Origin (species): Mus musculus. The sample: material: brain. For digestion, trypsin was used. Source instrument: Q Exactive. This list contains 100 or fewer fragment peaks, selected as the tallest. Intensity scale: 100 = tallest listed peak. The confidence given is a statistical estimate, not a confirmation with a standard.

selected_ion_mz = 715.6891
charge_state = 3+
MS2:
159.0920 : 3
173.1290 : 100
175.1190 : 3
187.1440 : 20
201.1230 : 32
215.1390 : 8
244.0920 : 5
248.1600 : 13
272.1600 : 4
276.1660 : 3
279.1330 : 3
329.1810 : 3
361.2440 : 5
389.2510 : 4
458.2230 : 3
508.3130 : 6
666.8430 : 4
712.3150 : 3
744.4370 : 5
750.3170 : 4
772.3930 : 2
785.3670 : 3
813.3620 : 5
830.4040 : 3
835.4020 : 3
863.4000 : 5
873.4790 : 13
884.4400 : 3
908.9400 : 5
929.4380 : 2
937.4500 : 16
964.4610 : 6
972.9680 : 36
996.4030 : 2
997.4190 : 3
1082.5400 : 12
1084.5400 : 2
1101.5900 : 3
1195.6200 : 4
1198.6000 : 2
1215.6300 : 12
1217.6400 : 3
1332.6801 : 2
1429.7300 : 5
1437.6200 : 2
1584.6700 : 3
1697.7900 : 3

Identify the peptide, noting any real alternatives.
SIAGGTDNPHIGDDSSIFITK (secure)

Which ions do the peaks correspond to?
173.1290 (a2) | 187.1440 (int IT-CO) | 201.1230 (b2) | 215.1390 (int IT) | 248.1600 (y2) | 272.1600 (b3) | 329.1810 (b4) | 361.2440 (y3) | 508.3130 (y4) | 666.8430 (y12++) | 772.3930 (y14++) | 908.9400 (y17++) | 937.4500 (y18++) | 964.4610 (y19-NH3++) | 972.9680 (y19++) | 1082.5400 (y10) | 1195.6200 (y11) | 1332.6801 (y12) | 1429.7300 (y13) | 1437.6200 (b15)